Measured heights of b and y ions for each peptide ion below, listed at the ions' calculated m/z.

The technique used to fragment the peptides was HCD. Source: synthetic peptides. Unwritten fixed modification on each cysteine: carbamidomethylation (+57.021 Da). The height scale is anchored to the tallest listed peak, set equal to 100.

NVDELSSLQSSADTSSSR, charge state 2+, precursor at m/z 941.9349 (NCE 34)
* (175.119 26) [y1]
* (214.119 49) [b2]
* (262.151 4) [y2]
* (329.146 28) [b3]
* (349.183 13) [y3]
* (436.215 12) [y4]
* (458.188 45) [b4]
* (537.263 61) [y5]
* (571.272 15) [b5]
* (652.290 10) [y6]
* (723.327 16) [y7]
* (810.359 26) [y8]
* (897.391 70) [y9]
* (1025.449 61) [y10]
* (1138.533 27) [y11]
* (1225.566 66) [y12]
* (1312.598 100) [y13]
* (1425.682 21) [y14]
* (1554.724 9) [y15]
* (1669.751 18) [y16]

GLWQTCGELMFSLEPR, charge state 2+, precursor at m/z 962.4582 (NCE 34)
* (171.113 6) [b2]
* (175.119 14) [y1]
* (272.172 100) [y2]
* (357.192 12) [b3]
* (401.214 14) [y3]
* (485.251 3) [b4]
* (514.298 8) [y4]
* (586.298 5) [b5]
* (601.330 29) [y5]
* (746.329 1) [b6]
* (748.399 33) [y6]
* (879.439 38) [y7]
* (932.393 2) [b8]
* (992.523 38) [y8]
* (1121.566 10) [y9]
* (1178.587 52) [y10]
* (1338.618 58) [y11]
* (1439.666 76) [y12]
* (1567.724 17) [y13]

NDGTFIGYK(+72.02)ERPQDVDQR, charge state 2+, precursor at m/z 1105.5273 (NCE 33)
* (175.119 11) [y1]
* (230.077 3) [b2]
* (303.178 100) [y2]
* (388.146 5) [b4]
* (418.204 3) [y3]
* (517.273 16) [y4]
* (632.300 2) [y5]
* (781.882 2) [y12^2]
* (857.411 9) [y7]
* (990.992 31) [y16^2]
* (1353.643 2) [b11]
* (1693.782 9) [b14]
* (1907.877 15) [b16]

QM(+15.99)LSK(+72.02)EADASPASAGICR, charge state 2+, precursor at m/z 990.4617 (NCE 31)
* (175.119 68) [y1]
* (276.101 100) [b2]
* (389.185 51) [b3]
* (476.217 16) [b4]
* (505.255 2) [y4]
* (576.292 5) [y5]
* (659.303 14) [b12^2]
* (734.361 12) [y7]
* (752.857 4) [y14^2]
* (805.376 9) [b6]
* (989.483 5) [y10]
* (1149.509 3) [b10]
* (1246.562 4) [b11]

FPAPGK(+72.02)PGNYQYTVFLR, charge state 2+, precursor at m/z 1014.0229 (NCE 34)
* (175.119 48) [y1]
* (245.128 40) [b2]
* (288.203 8) [y2]
* (316.166 15) [b3]
* (435.271 12) [y3]
* (534.340 7) [y4]
* (635.388 8) [y5]
* (670.356 12) [b6]
* (679.349 6) [y11^2]
* (798.451 9) [y6]
* (926.509 12) [y7]
* (1089.573 11) [y8]
* (1260.637 9) [y10]
* (1357.690 100) [y11]
* (1711.880 6) [y14]

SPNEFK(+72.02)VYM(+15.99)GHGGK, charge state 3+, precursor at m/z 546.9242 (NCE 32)
* (131.081 16) [y3^2]
* (147.113 69) [y1]
* (185.092 42) [b2]
* (204.134 7) [y2]
* (261.156 26) [y3]
* (299.135 18) [b3]
* (301.639 14) [y6^2]
* (383.171 19) [y7^2]
* (388.185 46) [b6^2]
* (398.215 44) [y4]
* (428.178 40) [b4]
* (437.719 2) [b7^2]
* (455.236 42) [y5]
* (532.763 12) [y9^2]
* (575.246 43) [b5]
* (602.271 56) [y6]
* (727.840 15) [y12^2]
* (746.830 7) [b13^2]
* (765.335 100) [y7]
* (775.362 40) [b6]
* (776.367 18) [y13^2]
* (864.403 50) [y8]
* (874.430 5) [b7]
* (1064.519 1) [y9]
* (1211.588 6) [y10]

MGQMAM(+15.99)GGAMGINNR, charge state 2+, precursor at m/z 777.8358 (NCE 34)
* (175.119 35) [y1]
* (189.069 8) [b2]
* (289.162 7) [y2]
* (317.128 62) [b3]
* (403.205 19) [y3]
* (448.168 6) [b4]
* (516.289 5) [y4]
* (519.205 4) [b5]
* (573.310 32) [y5]
* (704.351 30) [y6]
* (775.388 19) [y7]
* (832.409 22) [y8]
* (851.321 3) [b9]
* (889.431 100) [y9]
* (1036.466 34) [y10]
* (1107.503 35) [y11]
* (1238.544 15) [y12]
* (1423.624 4) [y14]

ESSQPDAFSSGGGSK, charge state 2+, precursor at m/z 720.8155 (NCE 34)
* (147.113 11) [y1]
* (217.082 10) [b2]
* (234.145 4) [y2]
* (405.209 9) [y5]
* (492.241 11) [y6]
* (505.233 9) [y11^2]
* (579.273 23) [y7]
* (726.342 17) [y8]
* (797.379 17) [y9]
* (912.406 11) [y10]
* (1009.458 100) [y11]

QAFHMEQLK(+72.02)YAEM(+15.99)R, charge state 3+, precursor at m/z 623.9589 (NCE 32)
* (175.119 42) [y1]
* (322.154 15) [y2]
* (343.152 22) [y5^2]
* (436.690 3) [b7^2]
* (443.210 3) [y6^2]
* (451.197 18) [y3]
* (484.230 8) [b4]
* (499.752 3) [y7^2]
* (522.234 61) [y4]
* (563.782 4) [y8^2]
* (615.271 20) [b5]
* (685.297 100) [y5]
* (744.313 20) [b6]
* (762.353 3) [y11^2]
* (871.405 1) [y13^2]
* (872.372 24) [b7]
* (885.413 32) [y6]
* (985.456 47) [b8]
* (998.498 7) [y7]
* (1126.556 1) [y8]
* (1185.572 4) [b9]
* (1386.639 3) [y10]